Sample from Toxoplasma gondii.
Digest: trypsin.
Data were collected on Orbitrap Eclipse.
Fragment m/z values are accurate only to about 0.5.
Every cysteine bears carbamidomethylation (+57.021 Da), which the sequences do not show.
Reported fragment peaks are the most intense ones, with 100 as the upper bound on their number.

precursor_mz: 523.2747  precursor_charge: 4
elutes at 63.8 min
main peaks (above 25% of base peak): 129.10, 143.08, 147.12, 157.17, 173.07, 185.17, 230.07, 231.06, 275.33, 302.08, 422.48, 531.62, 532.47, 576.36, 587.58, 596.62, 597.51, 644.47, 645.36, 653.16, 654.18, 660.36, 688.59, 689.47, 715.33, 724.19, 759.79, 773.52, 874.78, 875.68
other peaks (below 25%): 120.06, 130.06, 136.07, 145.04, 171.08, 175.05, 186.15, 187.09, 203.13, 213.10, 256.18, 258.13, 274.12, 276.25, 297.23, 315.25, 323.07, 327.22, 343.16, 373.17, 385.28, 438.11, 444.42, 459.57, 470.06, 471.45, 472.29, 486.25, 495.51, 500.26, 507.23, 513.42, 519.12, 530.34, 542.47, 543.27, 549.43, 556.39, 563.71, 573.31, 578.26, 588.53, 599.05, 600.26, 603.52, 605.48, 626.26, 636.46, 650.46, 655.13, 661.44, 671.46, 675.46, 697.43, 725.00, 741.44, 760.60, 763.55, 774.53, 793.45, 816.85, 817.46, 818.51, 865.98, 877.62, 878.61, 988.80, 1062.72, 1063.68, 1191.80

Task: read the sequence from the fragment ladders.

Precursor m/z 523.2747 at 4+ works out to 2089.070 Da neutral mass.

y-ion series, C-terminus onward, starting at 19.018 (water plus a proton):
y1 147.12: +128.10 = K/Q
y2 275.33: +128.21 = K/Q
y3 422.48: +147.15 = F
y5 650.46: +227.98 = a gap consistent with D + L/I, or E + V, or M + P, or N + N
y6 763.55: +113.09 = L/I
y7 877.62: +114.07 = N
y9 1062.72: +185.10 = a gap consistent with A + N, or G + K/Q
y10 1191.80: +129.08 = E
Remainder from the last y ion to MH+: 898.28 = a gap (residues unknown)

b-ion ladder, read starting at the N-terminus, from a single proton (1.007):
b2 173.07: +172.06 = a gap consistent with A + T, or D + G
b3 230.07: +57.00 = G
b4 343.16: +113.09 = L/I
b6 573.31: +230.15 = a gap consistent with D + D, or E + T, or M + V
b8 715.33: +142.02 = tentatively A + A

Between the cleavages of b 715.33 and y 1191.80, by the precursor mass: 183.95 = a gap consistent with A + L/I, or P + S

These steps get as far as {172.06}GL{230.15}{142.02}{183.95}E{185.10}NL{227.98}F(K/Q)(K/Q), leaving the gaps open. I and L are not distinguished.

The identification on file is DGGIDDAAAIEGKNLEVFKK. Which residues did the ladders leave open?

DG accounts for the 172.06 gap (calc. 172.048).
DD accounts for the 230.15 gap (calc. 230.054).
AA accounts for the 142.02 gap (calc. 142.074).
AI accounts for the 183.95 gap (calc. 184.121).
GK accounts for the 185.10 gap (calc. 185.116).
EV accounts for the 227.98 gap (calc. 228.111).
The peptide's calculated mass is 2089.069 Da.

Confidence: 0.99
Peak identities:
120.06 → imm(F)
129.10 → y1-H2O
145.04 → a2
147.12 → y1
173.07 → b2
230.07 → b3
275.33 → y2
343.16 → b4
422.48 → y3
519.12 → precursor-H2O^4+
573.31 → b6
596.62 → y10^2+
626.26 → b7-H2O
650.46 → y5
653.16 → y11^2+
688.59 → y12^2+
715.33 → b8
724.19 → y13^2+
759.79 → y14^2+
763.55 → y6
874.78 → y16^2+
877.62 → y7
878.61 → y7 isotope
1062.72 → y9
1191.80 → y10